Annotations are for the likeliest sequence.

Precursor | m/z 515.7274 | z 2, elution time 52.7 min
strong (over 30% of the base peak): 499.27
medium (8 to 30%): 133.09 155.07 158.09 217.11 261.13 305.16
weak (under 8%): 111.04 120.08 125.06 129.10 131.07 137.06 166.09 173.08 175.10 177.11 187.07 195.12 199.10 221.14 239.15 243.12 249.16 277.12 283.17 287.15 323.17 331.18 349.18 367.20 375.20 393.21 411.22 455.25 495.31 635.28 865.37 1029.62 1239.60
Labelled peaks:
* 166.09 = y1 +F
* 187.07 = b2 +GE
* 635.28 = b6
* 865.37 = b8 +TE
* 277.12 = y2-H2O
* 120.08 = imm F
Sequence: GEHDPVTEF - fairly high
Modifications: none; Chemical formula: C45H63N11O17; Calculated monoisotopic mass: 1029.4403 Da; Bond coverage: 3 of 8; Species: Homo sapiens; Measured neutral mass: 1029.440 Da

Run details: Source species: Homo sapiens. Conditions of this sample: strain: CAMA-1; material: cell line; health: breast adenocarcinoma (HR+); treatment: abemaciclib. Protease digestion: not performed. Mass spectrometer used: LTQ FT.